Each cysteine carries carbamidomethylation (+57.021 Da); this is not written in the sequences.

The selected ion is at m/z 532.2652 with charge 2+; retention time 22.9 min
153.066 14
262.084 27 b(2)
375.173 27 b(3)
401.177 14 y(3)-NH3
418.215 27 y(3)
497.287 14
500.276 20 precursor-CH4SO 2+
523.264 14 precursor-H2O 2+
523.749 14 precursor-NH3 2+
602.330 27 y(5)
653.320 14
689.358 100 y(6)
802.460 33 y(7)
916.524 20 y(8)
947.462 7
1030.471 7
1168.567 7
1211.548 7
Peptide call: M[+15.9949]NLSAIQDR [firm]
Molecular formula: C42H74N14O16S
Explained intensity: 83%
Cleavages seen: 5 of 8
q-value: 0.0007
Observed mass: 1062.516 Da
Residues whose order the peaks leave open: A5-I6, Q7-R9

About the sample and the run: Peptides were generated by digestion with trypsin.